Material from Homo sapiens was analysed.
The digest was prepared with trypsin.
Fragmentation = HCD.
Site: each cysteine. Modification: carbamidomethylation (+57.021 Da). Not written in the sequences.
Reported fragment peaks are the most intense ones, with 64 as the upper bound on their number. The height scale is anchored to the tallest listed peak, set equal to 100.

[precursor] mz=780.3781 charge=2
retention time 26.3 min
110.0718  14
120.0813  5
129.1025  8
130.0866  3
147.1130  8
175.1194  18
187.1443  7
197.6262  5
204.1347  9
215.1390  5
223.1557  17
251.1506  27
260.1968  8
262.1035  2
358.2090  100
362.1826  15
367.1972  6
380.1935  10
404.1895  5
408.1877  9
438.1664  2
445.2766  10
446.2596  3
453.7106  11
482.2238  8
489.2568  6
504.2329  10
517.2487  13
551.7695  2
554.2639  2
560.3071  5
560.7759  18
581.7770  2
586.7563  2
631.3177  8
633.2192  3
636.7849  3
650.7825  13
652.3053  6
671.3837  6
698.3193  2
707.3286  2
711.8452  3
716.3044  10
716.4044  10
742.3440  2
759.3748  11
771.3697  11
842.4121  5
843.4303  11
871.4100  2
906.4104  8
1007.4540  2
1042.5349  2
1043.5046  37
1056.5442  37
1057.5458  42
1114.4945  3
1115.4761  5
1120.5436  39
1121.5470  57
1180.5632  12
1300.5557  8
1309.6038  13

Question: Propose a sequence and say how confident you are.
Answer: HLEHPEQQ[Deamidated]DGQLK (0.95) / HLEHPEQ[Deamidated]QDGQLK (0.05)
Too few site-determining ions to place the modification firmly.

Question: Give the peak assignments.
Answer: 147.11 = y1; 260.20 = y2; 445.28 = y4; 560.31 = y5; 1043.50 = y9; 1180.56 = y10; 1309.60 = y11; 711.85 = y12++; 251.15 = b2; 380.19 = b3; 517.25 = b4; 871.41 = b7; 1115.48 = b9; 586.76 = b10++; 1300.56 = b11; 650.78 = b11++; 707.33 = b12++; 129.10 = y1-H2O; 130.09 = y1-NH3; 581.78 = y10-H2O++; 362.18 = b3-H2O; 698.32 = b12-H2O++; 223.16 = a2; 489.26 = a4; 771.37 = precursor-H2O++; 110.07 = Imm-H

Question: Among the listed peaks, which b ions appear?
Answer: b2, b3, b4, b7, b9, b10, b11 and b12.

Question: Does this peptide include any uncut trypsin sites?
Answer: Missed cleavages: none.

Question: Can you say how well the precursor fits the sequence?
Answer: Theory gives m/z 780.3761; the error is then +2.6 ppm.

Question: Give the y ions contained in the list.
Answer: y1, y2, y4, y5, y9, y10, y11 and y12.